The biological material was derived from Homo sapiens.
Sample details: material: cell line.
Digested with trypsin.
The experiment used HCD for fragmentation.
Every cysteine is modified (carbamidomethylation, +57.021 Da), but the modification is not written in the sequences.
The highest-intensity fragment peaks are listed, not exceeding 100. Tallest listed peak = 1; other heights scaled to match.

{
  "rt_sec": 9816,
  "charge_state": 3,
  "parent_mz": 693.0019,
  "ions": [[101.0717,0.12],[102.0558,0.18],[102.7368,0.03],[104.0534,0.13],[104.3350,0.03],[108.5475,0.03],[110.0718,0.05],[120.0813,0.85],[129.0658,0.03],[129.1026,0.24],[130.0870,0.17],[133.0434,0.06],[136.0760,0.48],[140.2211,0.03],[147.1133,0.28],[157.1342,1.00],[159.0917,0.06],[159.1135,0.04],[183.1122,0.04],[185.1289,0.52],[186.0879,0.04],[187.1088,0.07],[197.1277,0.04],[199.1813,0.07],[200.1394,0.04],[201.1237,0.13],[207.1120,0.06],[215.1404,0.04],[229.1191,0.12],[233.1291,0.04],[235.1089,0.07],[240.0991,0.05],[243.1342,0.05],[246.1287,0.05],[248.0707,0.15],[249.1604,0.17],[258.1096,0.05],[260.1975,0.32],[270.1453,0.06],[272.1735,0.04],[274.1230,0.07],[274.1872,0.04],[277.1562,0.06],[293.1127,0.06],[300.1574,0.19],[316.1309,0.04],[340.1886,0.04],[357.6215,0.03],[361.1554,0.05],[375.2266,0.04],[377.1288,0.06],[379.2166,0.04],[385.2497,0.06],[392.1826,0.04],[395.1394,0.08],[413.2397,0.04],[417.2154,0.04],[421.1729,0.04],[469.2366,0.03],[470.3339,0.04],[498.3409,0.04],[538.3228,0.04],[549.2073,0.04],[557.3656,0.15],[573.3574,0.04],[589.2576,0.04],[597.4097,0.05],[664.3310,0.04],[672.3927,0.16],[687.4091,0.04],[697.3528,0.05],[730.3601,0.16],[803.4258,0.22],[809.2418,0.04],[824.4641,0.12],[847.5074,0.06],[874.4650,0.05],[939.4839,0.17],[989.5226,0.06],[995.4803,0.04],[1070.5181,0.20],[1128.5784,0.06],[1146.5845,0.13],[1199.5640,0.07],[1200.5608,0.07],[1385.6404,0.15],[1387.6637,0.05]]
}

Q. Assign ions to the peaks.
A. {"y1": 147.1133, "y2": 260.1975, "y5": 573.3574, "y6": 687.4091, "y7": 824.4641, "y8": 939.4839, "y9": 1070.5181, "y10": 1199.5640, "y11": 1385.6404, "b2": 185.1289, "y1-18": 129.1026, "y1-17": 130.0870, "a2": 157.1342, "int NA": 186.0879, "int FS-28": 207.1120, "int EI-28": 215.1404, "int FS": 235.1089, "int EI": 243.1342, "int CI-28": 246.1287, "int SC": 248.0707, "int CI": 274.1230, "int WE": 316.1309, "int SCI": 361.1554, "int FSC-18": 377.1288, "int FSC": 395.1394, "immonium E": 102.0558, "immonium M": 104.0534, "immonium H": 110.0718, "immonium F": 120.0813, "immonium C(cam)": 133.0434, "immonium W": 159.0917, "y10 M+1": 1200.5608}

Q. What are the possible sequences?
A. LAFSCIWEMN[Deamidated]HNAEILK
Confidence in the match: confident, 99%

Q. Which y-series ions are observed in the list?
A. y1, y2, y5, y6, y7, y8, y9, y10 and y11.

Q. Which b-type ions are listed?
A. b2.

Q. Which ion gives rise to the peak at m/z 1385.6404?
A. Ion: y11. m/z: 1385.6404. Corresponds to the last 11 residues (WEMNHNAEILK), charge 1+.

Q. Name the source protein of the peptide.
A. Exosome complex exonuclease RRP44 (DIS3, Q9Y2L1), residues 558 to 574.